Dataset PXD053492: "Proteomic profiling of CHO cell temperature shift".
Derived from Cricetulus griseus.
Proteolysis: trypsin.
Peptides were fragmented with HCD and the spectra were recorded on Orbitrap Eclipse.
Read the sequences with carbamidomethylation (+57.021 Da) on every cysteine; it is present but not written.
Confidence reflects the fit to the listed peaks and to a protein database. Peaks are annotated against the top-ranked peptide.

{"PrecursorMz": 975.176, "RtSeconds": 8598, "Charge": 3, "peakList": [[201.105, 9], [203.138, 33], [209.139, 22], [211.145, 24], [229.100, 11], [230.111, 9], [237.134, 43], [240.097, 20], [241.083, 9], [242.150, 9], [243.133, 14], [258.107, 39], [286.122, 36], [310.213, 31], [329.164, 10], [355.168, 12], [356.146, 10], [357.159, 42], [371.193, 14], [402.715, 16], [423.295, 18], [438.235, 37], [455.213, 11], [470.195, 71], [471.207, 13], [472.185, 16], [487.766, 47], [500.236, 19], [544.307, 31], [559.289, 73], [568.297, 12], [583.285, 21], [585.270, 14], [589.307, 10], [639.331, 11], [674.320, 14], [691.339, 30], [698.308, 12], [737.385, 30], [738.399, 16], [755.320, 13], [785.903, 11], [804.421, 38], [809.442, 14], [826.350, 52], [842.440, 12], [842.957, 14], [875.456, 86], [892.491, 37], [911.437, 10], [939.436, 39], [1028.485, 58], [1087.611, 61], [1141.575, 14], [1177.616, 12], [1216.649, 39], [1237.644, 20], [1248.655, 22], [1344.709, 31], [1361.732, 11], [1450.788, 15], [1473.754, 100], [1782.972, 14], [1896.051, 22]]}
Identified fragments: 203.138 (y(2)), 559.289 (y(6)), 674.320 (y(7)), 1028.485 (y(10)), 1141.575 (y(11)), 1450.788 (y(14)), 237.134 (b(2)), 691.339 (b(6)), 804.421 (b(7)), 402.715 (b(7)++), 875.456 (b(8)), 438.235 (b(8)++), 487.766 (b(9)++), 1087.611 (b(10)), 544.307 (b(10)++), 1216.649 (b(11)), 1344.709 (b(12)), 1473.754 (b(13)), 737.385 (b(13)++), 785.903 (b(14)++), 842.440 (b(15)++), 1782.972 (b(16)), 1896.051 (b(17)), 209.139 (a(2)), 201.105 (int. PM-CO), 211.145 (int. PI), 229.100 (int. PM), 230.111 (int. EQ-CO), 240.097 (int. EQ-H2O), 242.150 (int. GAL), 243.133 (int. LE), 258.107 (int. EQ), 286.122 (int. PMG), 310.213 (int. PIV), 356.146 (int. PEE), 357.159 (int. PMGA), 371.193 (int. LEQ), 423.295 (int. PIVL), 455.213 (int. VPEE), 500.236 (int. LEQE), 568.297 (int. PEEVL), 639.331 (int. PEEVLA)
Possible identities:
1) HVPEEVLAVLEQEPIVLPAWDPMGALA (very high, 99%)
Explained intensity: 73%
Bonds covered: 16 of 26
Precursor neutral mass: 2922.506 Da
Termini: one end was not made by the enzyme
Stretches of unproven order: H1-V2, P3-V6, P18-W20, P22-A25, L26-A27